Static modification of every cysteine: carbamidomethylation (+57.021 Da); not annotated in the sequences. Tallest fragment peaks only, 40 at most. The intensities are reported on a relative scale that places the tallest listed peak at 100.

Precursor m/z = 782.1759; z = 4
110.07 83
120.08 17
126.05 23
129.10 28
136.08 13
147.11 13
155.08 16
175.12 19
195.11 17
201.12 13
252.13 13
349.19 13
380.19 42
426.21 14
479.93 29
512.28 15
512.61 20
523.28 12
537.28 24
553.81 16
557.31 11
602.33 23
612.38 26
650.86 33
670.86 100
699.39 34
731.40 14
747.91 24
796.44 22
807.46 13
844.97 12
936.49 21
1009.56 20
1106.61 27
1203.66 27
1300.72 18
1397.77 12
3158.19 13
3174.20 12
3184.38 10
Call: LEHPPPPPAHLPGPPPPPPPPPHYPVLQR (confident)
PTMs: none; Chemical formula: C151H221N39O34; Error: -0.6 ppm; Intensity explained: 80%; Backbone bonds with an ion: 14 of 28
Interpreted peaks: 670.86 b13++, 110.07 immonium H, 380.19 b3, 699.39 y12++, 650.86 y11++, 479.93 b14+++, 1106.61 y9, 1203.66 y10, 612.38 y5, 747.91 y13++, 537.28 b10++, 602.33 y10++, 796.44 y14++, 936.49 b9, 512.61 b15+++ isotope, 1009.56 y8, 175.12 y1, 1300.72 y11, 195.11 internal PP, 155.08 internal PG, 553.81 y9++, 512.28 b15+++, 349.19 internal PGPP, 252.13 internal PGP, 136.08 immonium Y, 844.97 y15++, 1397.77 y12, 557.31 internal PPPPPA

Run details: Sample from Homo sapiens. Conditions of this sample: run type: fraction series; strain: MHCC97H; material: cells; health: hepatocellular carcinoma; method: Q Exactive, data-dependent LC-MS/MS. Spectra were acquired by HCD fragmentation.